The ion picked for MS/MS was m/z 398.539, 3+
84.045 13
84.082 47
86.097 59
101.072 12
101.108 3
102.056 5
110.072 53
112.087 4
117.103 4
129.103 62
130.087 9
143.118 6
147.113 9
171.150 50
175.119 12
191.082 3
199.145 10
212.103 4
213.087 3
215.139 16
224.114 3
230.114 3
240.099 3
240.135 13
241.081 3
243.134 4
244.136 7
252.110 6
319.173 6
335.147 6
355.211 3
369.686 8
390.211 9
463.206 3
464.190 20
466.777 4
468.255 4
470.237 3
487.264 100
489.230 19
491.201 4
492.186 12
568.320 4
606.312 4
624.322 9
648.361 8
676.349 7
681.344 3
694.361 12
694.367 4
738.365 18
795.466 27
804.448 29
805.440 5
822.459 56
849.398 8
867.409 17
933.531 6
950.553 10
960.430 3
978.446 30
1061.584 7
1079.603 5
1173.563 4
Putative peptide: VVQEGGHPASGR, 99%
PTMs: none | Formula: C49H80N18O17 | Monoisotopic mass: 1192.5949 Da | Backbone bonds with an ion: 9 of 11 | From protein: DNA-directed RNA polymerase subunit beta' (rpoC, A0ABY3Z3N9) | Order taken from the database: S10-G11
Ion assignments:
y5+ 487.264
immonium H 110.072
a2+ 171.150
y10-NH3+ 978.446
y10-H2O++ 489.230
y8+ 738.365
y9+ 867.409
immonium E-H2O 84.045
immonium Q 101.072
y1+ 175.119
b2+ 199.145
y6+ 624.322
y4+ 390.211
y8++ 369.686
y9-H2O+ 849.398
y5++ 244.136
int(GGH) 252.110
y3+ 319.173
immonium E 102.056
y6-H2O+ 606.312
immonium R-NH3 112.087
y7+ 681.344
y5-NH3+ 470.237

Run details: The sample comes from Streptomyces rimosus subsp. rimosus. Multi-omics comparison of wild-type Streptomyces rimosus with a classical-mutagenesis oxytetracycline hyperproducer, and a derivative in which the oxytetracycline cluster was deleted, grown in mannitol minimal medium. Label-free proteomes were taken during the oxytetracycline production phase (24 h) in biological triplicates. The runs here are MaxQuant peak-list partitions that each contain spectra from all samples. Conditions of this sample: material: cells. Peptides were produced with trypsin as the protease. Which instrument? Q Exactive HF. The software merged each recognised isotope cluster into one peak at charge 1.